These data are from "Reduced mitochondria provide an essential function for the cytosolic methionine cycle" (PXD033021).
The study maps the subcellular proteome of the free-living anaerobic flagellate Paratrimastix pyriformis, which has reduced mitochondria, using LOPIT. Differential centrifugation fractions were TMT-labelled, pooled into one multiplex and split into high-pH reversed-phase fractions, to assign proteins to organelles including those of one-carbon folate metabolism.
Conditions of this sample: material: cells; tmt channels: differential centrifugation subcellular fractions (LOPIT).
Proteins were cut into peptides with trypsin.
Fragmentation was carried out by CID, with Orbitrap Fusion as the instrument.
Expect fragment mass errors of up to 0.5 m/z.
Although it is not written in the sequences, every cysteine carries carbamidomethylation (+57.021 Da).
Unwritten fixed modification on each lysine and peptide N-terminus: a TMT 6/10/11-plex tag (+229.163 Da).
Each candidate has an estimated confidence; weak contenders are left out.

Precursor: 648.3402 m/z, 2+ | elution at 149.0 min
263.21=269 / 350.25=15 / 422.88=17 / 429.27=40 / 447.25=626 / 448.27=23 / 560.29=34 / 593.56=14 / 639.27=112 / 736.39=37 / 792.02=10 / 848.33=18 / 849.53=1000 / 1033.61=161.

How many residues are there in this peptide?
Number of residues: 9.

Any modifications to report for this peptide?
None.

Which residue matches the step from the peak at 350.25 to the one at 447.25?
Gap of 97.00 observed, consistent with residue mass 97.05 for proline (P).

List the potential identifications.
EETFIPSPF [very high]

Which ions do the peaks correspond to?
263.21: y2, 350.25: y3, 447.25: y4, 560.29: y5, 736.39: b4, 849.53: b5, 1033.61: b7, 429.27: y4-H2O, 639.27: precursor-H2O++, 448.27: y4 13C

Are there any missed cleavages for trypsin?
Missed cleavages: none.

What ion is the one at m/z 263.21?
m/z 263.21 is due to y2, that is, the last 2 residues (PF), charge 1+.

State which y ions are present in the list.
y2, y3, y4 and y5.

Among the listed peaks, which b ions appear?
b4, b5 and b7.